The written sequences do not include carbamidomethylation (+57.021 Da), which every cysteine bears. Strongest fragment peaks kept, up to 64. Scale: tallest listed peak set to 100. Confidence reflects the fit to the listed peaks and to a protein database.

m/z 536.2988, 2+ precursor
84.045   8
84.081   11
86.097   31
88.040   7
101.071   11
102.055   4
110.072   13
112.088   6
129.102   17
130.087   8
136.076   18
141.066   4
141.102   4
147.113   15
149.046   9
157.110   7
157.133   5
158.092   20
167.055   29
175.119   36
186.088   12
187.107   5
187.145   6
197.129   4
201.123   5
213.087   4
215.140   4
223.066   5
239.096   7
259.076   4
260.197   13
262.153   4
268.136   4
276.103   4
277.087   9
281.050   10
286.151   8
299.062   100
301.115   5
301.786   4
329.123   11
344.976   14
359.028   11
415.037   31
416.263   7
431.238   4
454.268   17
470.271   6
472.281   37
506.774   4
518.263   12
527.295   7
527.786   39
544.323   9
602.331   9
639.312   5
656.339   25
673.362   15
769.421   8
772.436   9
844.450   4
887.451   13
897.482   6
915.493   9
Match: RALEGELQR
Certainty: 99%
PTMs: none | Precursor error: -0.2 ppm | Explained intensity: 32%
Assigned peaks:
84.045 immonium E-H2O
86.097 immonium L/I
101.071 immonium Q
102.055 immonium E
112.088 immonium R-NH3
157.110 y1-H2O
158.092 y1-NH3
175.119 y1
286.151 y2-NH3
416.263 y3
470.271 b4
527.295 b5
527.786 prec-NH3++
602.331 y5
639.312 b6-NH3
656.339 b6
769.421 b7
844.450 y7
897.482 b8
915.493 y8

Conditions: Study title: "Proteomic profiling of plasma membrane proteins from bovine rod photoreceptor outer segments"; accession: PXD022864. Species listed for the study: Bos taurus and Mus musculus. Recorded for this sample: material: retina serial section; section number: 2. Proteolysis was carried out with trypsin. Mass spectrometer: Q Exactive HF. Fragmentation method: HCD.